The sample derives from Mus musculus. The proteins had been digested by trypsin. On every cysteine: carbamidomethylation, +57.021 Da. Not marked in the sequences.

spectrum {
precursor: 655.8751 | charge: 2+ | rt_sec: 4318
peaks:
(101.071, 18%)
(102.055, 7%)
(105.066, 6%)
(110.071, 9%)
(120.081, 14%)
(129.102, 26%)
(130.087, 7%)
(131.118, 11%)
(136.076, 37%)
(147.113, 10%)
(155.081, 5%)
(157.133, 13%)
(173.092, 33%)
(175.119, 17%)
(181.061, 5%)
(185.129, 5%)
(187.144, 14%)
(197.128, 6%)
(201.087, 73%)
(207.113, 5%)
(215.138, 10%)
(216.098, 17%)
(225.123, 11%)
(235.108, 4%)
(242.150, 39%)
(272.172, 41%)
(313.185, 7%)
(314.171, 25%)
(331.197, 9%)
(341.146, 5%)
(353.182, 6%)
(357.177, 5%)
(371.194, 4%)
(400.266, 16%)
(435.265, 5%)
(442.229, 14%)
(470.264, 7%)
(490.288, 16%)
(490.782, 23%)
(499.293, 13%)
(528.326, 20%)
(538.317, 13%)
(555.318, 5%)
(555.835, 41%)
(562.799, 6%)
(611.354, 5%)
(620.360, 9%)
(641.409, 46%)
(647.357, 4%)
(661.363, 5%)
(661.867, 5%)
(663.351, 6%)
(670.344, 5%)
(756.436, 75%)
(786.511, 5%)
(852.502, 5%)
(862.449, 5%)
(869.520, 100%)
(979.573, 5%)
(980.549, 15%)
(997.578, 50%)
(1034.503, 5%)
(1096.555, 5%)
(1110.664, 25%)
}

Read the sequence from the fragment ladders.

The precursor at m/z 655.8751 with charge 2+ has a neutral mass of 1309.736 Da.

y series, reading in from the C-terminus, initial value water plus a proton (19.018):
y1 175.119: +156.101 = R
y2 272.172: +97.053 = P
y3 400.266: +128.094 = K
y4 528.326: +128.060 = Q
y5 641.409: +113.083 = L/I
y6 756.436: +115.027 = D
y7 869.520: +113.084 = L/I
y8 997.578: +128.058 = Q
y9 1110.664: +113.086 = L/I
Last y ion to whole peptide (MH+): 200.08 = tentatively A + E, order unknown

b series, reading in from the N-terminus, initial value a proton (1.007):
b2 201.087: +200.080 = tentatively A + E, order unknown
b3 314.171: +113.084 = L/I
b4 442.229: +128.058 = Q
b5 555.318: +113.089 = L/I
b6 670.344: +115.026 = D

What the steps support is {200.080}LQLDLQKPR; they leave the rest open. Any L could be I.

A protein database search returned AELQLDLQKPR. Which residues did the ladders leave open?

AE accounts for the 200.080 gap (calc. 200.080).
Peptide mass: 1309.735 Da (calculated).

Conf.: 0.99
Matched peaks: y7 at 869.52; y6 at 756.44; b2 at 201.09; y8 at 997.58; y5 at 641.41; y2 at 272.17; y9^2 at 555.84; internal LQ at 242.15; a2 at 173.09; b3 at 314.17; y9 at 1110.66; y8-NH3^2 at 490.78; y4 at 528.33; imm. Q at 101.07; y1 at 175.12; y3 at 400.27; y8-H2O^2 at 490.29; y8-NH3 at 980.55; b4 at 442.23; y8^2 at 499.29; y10^2 at 620.36; imm. E at 102.06; internal LQLD at 470.26; internal ELQ-H2O at 353.18; internal QLD at 357.18; y8-H2O at 979.57; y7^2 at 435.27; b6 at 670.34; y10-H2O^2 at 611.35; b5 at 555.32; parent-NH3^2 at 647.36; internal ELQ at 371.19